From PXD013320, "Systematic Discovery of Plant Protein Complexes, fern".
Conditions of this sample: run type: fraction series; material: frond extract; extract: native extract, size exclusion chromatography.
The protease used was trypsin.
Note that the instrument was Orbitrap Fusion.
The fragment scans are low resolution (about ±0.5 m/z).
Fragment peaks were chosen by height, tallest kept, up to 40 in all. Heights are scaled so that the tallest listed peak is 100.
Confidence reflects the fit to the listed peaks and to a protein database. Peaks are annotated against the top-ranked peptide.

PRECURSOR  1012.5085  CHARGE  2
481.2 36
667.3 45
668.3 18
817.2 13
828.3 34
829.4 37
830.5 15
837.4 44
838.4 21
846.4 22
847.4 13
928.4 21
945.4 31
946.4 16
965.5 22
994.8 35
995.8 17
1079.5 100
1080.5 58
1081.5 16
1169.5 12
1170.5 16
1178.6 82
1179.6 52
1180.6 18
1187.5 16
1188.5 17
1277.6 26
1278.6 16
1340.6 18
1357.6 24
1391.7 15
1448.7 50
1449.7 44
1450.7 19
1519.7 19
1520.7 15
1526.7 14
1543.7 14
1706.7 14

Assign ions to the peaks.
y(4) at 481.2; y(6) +SV at 667.3; y(8) +GL at 837.4; y(9) +Q at 965.5; y(10) +N at 1079.5; y(11) +V at 1178.6; y(12) +V at 1277.6; y(13) +N at 1391.7; y(14) +G at 1448.7; y(15) +A at 1519.7; y(16)^2 +L at 817.2; b(8) at 846.4; b(9) +V at 945.4; b(11) +NQ at 1187.5; b(13) +GL at 1357.6; b(15) +SV at 1543.7; b(16) +Y at 1706.7; b(8)-18 at 828.3; b(8)-17 at 829.4; b(9)-17 at 928.4; b(11)-18 at 1169.5; b(11)-17 at 1170.5; b(13)-17 at 1340.6; b(15)-17 at 1526.7; y(6) 13C at 668.3; b(8)-17 13C at 830.5; y(8) 13C at 838.4; b(8) 13C at 847.4; b(9) 13C at 946.4; y(10) 13C at 1080.5; y(11) 13C at 1179.6; y(12) 13C at 1278.6; y(14) 13C at 1449.7; y(15) 13C at 1520.7

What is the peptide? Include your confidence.
EFDLAGNVVNQGLSVYGNK
Posterior probability: 99%

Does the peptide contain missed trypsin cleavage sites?
None were missed.